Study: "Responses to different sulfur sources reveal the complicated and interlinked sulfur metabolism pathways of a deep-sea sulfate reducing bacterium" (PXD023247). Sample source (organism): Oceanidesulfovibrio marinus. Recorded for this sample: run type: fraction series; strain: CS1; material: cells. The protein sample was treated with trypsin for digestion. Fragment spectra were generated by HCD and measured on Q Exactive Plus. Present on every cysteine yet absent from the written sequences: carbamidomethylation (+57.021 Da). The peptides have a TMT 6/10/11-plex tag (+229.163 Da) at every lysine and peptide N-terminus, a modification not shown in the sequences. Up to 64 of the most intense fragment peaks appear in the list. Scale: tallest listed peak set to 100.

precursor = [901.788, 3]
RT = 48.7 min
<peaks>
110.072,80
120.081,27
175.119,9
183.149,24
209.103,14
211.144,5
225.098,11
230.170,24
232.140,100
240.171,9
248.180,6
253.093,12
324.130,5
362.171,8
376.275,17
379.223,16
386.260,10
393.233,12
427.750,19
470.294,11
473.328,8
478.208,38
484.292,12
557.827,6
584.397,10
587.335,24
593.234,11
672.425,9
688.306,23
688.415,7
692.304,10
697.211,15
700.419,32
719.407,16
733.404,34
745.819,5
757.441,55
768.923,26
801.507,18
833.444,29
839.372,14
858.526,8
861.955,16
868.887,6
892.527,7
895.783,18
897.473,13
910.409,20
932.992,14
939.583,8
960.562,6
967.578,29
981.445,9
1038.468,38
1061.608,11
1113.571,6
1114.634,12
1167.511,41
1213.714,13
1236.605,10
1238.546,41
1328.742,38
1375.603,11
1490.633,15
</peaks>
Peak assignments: 175.119 is y1; 232.140 is y2; 478.208 is y4; 593.234 is y5; 692.304 is y6; 839.372 is y7; 910.409 is y8; 981.445 is y9; 1038.468 is y10; 1167.511 is y11; 1238.546 is y12; 1375.603 is y13; 688.306 is y13^2; 1490.633 is y14; 745.819 is y14^2; 868.887 is y16^2; 386.260 is b2; 587.335 is b4; 700.419 is b5; 757.441 is b6; 967.578 is b8; 1213.714 is b10; 1328.742 is b11; 733.404 is b12^2; 768.923 is b13^2; 833.444 is b14^2; 861.955 is b15^2; 897.473 is b16^2; 932.992 is b17^2; 1113.571 is b20^2; 1236.605 is b22^2; 672.425 is a5; 939.583 is a8; 895.783 is precursor-18^3; 183.149 is int. PI-28; 209.103 is int. HA; 211.144 is int. PI; 225.098 is int. DH-28; 253.093 is int. DH; 324.130 is int. DHA; 362.171 is int. FVD; 110.072 is H immonium; 120.081 is F immonium; 230.170 is tag ion
Sequences that fit: {"GVSNIGPIFVDHAEGAAFVDMDGR": "99%"}
Modifications: only the fixed ones
Elemental formula: C116[13C]4H184N31[15N]O37S
Calculated monoisotopic mass: 2702.3325 Da
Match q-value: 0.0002
Protein match: 4-aminobutyrate--2-oxoglutarate transaminase (gabT, A0A6P1ZDB3)
Residues: 19-42
Observed mass: 2702.342 Da